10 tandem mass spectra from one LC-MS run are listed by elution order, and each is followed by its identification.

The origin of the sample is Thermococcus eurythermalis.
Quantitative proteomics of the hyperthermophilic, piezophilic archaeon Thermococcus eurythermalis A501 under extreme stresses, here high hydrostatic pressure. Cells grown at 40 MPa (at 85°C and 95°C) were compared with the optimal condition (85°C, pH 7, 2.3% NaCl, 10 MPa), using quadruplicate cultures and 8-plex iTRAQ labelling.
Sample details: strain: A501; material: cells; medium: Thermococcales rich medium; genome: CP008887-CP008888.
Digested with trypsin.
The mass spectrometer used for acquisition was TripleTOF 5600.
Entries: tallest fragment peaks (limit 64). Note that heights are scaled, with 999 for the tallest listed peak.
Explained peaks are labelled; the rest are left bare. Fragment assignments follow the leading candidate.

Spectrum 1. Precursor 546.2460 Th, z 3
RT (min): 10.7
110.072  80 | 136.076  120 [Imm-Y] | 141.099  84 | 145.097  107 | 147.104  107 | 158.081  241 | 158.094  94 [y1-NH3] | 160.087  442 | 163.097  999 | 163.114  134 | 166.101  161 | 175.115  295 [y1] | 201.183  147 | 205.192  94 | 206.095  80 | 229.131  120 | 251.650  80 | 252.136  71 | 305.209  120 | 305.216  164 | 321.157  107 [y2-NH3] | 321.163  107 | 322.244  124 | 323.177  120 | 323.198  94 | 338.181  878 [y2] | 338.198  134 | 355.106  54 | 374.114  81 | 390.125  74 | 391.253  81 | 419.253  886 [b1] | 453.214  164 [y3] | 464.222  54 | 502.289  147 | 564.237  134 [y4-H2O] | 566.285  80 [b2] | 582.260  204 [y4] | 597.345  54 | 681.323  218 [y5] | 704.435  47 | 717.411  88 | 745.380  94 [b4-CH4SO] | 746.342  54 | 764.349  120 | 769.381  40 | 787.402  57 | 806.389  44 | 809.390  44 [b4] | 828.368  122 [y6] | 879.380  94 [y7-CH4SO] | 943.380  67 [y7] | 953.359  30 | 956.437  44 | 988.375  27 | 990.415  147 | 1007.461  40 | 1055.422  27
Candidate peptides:
  [iTRAQ8plex]-NM[Oxidation]QDM[Oxidation]VEDYR | 99%
Error: -0.8 ppm | Share of listed intensity explained: 41% | Bond coverage: 9 of 9 | Precursor neutral mass: 1635.716 Da

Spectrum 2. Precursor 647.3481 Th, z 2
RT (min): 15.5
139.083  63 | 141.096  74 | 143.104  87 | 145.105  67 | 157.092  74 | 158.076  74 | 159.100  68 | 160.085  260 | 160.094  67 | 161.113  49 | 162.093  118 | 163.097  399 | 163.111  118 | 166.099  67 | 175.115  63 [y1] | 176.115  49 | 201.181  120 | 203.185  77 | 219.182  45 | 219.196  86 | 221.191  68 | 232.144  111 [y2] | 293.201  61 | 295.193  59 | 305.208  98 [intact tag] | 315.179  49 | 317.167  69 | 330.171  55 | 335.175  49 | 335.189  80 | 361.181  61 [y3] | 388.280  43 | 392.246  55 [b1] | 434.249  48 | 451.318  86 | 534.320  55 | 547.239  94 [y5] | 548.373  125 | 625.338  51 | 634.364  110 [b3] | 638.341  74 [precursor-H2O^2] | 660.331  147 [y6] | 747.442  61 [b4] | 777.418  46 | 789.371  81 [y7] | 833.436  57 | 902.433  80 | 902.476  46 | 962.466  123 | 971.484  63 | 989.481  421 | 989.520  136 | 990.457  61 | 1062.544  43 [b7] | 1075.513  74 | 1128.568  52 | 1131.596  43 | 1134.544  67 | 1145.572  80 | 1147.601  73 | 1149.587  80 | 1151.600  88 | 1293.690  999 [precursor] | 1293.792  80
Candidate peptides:
  [iTRAQ8plex]-SLEIGEEGR | 90%
Error: -4.8 ppm | Share of listed intensity explained: 31% | Bond coverage: 7 of 8 | Precursor neutral mass: 1292.682 Da

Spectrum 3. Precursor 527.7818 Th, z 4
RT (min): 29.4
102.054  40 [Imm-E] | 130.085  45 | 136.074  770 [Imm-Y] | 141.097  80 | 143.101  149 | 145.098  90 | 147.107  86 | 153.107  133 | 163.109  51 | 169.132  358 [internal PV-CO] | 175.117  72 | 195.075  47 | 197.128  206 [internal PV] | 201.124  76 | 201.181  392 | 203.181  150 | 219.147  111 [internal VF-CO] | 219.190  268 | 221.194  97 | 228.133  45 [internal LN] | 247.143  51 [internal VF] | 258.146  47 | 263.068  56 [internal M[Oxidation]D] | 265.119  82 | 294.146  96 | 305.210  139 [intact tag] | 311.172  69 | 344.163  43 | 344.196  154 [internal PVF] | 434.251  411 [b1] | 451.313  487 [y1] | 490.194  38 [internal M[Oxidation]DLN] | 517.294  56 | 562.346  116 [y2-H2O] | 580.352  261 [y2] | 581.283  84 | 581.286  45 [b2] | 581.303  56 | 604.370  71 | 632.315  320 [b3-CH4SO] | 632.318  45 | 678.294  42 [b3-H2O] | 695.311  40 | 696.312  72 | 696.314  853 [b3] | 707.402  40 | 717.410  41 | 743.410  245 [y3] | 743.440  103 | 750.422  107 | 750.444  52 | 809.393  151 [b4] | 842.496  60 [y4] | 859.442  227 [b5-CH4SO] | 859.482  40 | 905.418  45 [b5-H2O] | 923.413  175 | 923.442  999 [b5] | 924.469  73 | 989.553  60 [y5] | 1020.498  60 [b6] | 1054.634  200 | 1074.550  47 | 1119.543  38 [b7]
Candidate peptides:
  [iTRAQ8plex]-EM[Oxidation]DLNPVFVYEK[iTRAQ8plex] | 99%
Error: -6.6 ppm | Share of listed intensity explained: 65% | Bond coverage: 11 of 11 | Precursor neutral mass: 2107.098 Da

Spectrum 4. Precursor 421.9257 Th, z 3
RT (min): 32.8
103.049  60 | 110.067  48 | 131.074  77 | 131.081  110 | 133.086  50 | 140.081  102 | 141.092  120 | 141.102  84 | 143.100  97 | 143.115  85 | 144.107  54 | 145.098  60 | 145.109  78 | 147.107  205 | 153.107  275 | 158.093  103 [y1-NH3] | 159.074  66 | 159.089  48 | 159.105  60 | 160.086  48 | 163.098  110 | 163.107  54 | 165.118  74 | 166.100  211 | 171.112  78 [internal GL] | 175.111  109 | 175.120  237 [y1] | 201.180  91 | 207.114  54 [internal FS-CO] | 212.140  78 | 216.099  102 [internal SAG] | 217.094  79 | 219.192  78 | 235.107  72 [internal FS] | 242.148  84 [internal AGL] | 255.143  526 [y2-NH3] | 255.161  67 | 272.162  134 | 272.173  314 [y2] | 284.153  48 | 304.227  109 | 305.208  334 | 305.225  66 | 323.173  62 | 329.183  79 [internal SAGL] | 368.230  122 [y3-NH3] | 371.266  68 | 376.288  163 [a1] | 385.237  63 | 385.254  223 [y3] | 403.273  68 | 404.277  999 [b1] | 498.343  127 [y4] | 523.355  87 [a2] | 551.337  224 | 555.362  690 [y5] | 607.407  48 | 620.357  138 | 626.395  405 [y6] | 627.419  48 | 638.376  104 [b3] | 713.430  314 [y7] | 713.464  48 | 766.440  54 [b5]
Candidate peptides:
  [iTRAQ8plex]-VFSAGLLPR | 99%
Error: -8.0 ppm | Share of listed intensity explained: 54% | Bond coverage: 8 of 8 | Precursor neutral mass: 1262.755 Da

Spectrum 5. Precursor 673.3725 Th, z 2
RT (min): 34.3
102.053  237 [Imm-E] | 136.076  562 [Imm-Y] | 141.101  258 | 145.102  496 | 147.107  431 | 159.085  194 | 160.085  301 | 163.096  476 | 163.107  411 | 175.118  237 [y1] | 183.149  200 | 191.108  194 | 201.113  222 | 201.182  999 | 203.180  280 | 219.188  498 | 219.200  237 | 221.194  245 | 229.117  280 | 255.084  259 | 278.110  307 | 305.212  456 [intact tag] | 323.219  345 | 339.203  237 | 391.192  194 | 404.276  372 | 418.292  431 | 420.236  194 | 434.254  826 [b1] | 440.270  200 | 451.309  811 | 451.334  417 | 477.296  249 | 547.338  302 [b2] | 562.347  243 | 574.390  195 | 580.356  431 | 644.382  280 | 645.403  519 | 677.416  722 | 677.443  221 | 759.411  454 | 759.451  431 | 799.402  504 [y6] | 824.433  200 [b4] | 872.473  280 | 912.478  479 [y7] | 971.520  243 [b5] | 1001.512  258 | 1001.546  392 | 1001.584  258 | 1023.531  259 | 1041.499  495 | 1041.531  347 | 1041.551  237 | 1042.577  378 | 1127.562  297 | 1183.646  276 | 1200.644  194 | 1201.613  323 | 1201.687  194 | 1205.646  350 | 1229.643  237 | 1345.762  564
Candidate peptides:
  [iTRAQ8plex]-EIYNFLSR | 90%
Error: -3.0 ppm | Share of listed intensity explained: 18% | Bond coverage: 5 of 7 | Precursor neutral mass: 1344.730 Da

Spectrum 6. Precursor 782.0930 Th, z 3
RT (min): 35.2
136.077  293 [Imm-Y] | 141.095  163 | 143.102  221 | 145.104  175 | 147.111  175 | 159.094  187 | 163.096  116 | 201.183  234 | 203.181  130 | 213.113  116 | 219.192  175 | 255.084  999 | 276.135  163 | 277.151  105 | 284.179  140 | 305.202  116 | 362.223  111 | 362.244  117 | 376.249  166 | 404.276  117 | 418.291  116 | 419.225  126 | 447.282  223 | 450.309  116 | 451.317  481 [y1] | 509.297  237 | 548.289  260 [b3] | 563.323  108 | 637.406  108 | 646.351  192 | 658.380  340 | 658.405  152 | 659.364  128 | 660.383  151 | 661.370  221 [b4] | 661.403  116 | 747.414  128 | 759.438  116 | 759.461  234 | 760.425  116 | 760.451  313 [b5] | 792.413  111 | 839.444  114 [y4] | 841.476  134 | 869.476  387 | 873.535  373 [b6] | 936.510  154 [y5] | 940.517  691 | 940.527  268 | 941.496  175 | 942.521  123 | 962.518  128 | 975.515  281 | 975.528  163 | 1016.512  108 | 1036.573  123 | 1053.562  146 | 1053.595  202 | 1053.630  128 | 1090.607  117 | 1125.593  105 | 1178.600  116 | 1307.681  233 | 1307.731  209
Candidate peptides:
  [iTRAQ8plex]-GADLVIYAVDSPEQMK[iTRAQ8plex] | 90%
Error: -1.4 ppm | Share of listed intensity explained: 18% | Bond coverage: 7 of 15 | Precursor neutral mass: 2343.257 Da

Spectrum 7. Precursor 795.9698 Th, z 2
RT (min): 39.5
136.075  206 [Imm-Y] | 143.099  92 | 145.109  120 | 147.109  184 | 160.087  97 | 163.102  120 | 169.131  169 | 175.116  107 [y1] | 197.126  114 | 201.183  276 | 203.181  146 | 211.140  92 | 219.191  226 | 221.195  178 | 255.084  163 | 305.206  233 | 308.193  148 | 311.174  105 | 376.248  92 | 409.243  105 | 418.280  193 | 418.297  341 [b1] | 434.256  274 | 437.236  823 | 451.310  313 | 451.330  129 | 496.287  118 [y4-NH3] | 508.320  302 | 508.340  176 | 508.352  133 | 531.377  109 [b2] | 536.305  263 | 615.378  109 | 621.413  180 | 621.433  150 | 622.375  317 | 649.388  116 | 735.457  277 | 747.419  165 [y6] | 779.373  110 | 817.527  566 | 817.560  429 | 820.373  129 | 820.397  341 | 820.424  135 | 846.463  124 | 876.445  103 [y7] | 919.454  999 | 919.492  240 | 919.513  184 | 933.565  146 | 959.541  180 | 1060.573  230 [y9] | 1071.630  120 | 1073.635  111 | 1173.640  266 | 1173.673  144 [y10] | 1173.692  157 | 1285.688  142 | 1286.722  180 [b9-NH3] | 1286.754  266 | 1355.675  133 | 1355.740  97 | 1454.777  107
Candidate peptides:
  [iTRAQ8plex]-LLALEAYPQLR | 90%
Error: -12.4 ppm | Share of listed intensity explained: 13% | Bond coverage: 5 of 10 | Precursor neutral mass: 1589.925 Da

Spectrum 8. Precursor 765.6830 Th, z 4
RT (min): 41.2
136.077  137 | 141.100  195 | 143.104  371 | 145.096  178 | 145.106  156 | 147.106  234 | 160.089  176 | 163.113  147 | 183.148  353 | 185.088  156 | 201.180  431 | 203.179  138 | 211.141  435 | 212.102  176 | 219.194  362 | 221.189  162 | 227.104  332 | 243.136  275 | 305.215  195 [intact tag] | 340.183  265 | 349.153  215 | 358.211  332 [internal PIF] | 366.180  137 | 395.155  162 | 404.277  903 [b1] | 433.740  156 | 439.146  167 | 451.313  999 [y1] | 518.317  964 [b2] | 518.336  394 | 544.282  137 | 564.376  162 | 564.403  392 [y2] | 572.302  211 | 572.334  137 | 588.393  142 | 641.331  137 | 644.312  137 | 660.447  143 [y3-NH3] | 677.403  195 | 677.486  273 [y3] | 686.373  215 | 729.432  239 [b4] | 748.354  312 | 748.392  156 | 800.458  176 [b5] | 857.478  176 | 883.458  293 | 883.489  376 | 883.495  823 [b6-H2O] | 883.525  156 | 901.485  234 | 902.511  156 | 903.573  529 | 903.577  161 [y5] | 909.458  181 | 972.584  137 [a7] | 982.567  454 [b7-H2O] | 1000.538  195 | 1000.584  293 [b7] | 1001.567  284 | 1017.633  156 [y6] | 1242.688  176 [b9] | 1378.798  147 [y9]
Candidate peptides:
  [iTRAQ8plex]-VNPNATVIEAASPIFVDNPELIK[iTRAQ8plex] | 99%
Error: -4.4 ppm | Share of listed intensity explained: 40% | Bond coverage: 12 of 22 | Precursor neutral mass: 3058.703 Da

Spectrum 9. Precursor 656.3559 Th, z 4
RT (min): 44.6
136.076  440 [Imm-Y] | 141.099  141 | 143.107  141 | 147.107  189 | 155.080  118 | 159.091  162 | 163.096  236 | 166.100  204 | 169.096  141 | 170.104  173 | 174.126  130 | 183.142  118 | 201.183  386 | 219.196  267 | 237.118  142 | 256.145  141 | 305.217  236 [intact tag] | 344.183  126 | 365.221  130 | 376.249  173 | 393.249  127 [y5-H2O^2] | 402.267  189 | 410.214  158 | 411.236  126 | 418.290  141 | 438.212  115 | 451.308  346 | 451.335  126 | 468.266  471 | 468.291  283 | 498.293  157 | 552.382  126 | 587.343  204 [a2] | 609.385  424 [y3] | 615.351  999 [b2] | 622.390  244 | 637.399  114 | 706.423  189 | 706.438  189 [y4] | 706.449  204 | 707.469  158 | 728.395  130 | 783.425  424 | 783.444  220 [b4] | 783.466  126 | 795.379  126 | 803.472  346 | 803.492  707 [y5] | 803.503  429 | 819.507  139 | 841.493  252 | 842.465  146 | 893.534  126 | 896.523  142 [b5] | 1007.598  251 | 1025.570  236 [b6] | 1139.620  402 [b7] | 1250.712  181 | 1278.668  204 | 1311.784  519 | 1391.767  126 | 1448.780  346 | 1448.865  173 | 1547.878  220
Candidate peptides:
  [iTRAQ8plex]-YFPALENMTTYLAPPGTK[iTRAQ8plex] | 90%
Error: -3.0 ppm | Share of listed intensity explained: 29% | Bond coverage: 8 of 17 | Precursor neutral mass: 2621.394 Da

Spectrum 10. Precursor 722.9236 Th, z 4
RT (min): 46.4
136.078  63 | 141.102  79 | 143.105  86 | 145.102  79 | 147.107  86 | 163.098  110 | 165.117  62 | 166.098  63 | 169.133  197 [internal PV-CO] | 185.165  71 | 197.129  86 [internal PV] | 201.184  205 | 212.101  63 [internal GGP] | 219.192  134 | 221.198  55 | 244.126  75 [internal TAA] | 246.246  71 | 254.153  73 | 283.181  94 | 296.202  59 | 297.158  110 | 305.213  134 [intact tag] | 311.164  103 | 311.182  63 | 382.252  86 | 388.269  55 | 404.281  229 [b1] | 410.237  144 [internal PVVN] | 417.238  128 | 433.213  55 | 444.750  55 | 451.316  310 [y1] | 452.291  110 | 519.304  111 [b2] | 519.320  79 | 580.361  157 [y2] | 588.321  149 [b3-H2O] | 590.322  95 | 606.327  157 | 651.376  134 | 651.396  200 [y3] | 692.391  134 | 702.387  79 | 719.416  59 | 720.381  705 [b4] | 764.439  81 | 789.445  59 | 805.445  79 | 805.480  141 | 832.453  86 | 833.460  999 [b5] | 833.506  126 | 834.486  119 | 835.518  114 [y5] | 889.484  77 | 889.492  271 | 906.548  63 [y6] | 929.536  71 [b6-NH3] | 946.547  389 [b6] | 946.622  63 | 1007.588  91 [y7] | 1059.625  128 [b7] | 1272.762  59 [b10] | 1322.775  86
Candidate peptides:
  [iTRAQ8plex]-VDSNLILVGGPVVNTVTAALAEK[iTRAQ8plex] | 99%
Error: -6.6 ppm | Share of listed intensity explained: 52% | Bond coverage: 13 of 22 | Precursor neutral mass: 2887.665 Da